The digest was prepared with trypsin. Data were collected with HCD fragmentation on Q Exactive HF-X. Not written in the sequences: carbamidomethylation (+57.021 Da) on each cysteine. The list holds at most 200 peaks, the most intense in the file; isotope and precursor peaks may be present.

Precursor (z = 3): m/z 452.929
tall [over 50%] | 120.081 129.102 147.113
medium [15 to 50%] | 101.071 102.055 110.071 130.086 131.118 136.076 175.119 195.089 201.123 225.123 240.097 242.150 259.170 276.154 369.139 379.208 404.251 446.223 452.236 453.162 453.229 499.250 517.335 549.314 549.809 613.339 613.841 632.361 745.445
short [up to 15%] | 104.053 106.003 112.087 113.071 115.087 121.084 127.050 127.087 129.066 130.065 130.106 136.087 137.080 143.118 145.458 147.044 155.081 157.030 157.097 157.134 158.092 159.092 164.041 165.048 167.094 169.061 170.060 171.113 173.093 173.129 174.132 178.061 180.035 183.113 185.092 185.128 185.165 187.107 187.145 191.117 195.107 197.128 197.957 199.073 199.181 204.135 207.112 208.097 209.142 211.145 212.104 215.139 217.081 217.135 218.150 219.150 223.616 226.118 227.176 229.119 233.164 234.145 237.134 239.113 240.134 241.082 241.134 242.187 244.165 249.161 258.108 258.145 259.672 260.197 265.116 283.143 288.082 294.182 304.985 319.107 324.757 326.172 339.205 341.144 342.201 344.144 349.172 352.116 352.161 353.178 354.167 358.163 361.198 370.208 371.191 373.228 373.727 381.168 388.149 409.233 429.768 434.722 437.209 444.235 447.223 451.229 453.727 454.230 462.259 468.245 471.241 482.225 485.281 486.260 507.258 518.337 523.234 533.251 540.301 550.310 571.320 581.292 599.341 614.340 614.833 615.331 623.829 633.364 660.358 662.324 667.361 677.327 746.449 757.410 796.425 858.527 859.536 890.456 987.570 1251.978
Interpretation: LQQEILDLKEK
Assignment confidence: 0.99
Next best: none
Mods: none
Share of listed intensity explained: 38%
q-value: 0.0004
Precursor neutral mass: 1355.765 Da
Residues the ladder does not order: L1-Q2
Peak annotations:
101.071: immonium Q
102.055: immonium E
129.102: y1-H2O
130.086: y1-NH3
130.106: y1-H2O iso1
147.113: y1
225.123: b2-NH3
242.150: b2
258.145: y2-H2O
259.170: y4 2+
259.672: y4 2+ iso1
276.154: y2
342.201: int. ILD
353.178: b3-NH3
370.208: b3
371.191: int. QEI
373.228: y6 2+
373.727: y6 2+ iso1
404.251: y3
429.768: y7 2+
471.241: int. EILD
482.225: b4-NH3
485.281: y8-H2O 2+
499.250: b4
517.335: y4
518.337: y4 iso1
549.314: y9-H2O 2+
549.809: y9-NH3 2+
550.310: y9-NH3 2+ iso1
613.339: y10-H2O 2+
613.841: y10-NH3 2+
614.340: y10-NH3 2+ iso1
632.361: y5
633.364: y5 iso1
745.445: y6
746.449: y6 iso1
858.527: y7
859.536: y7 iso1
987.570: y8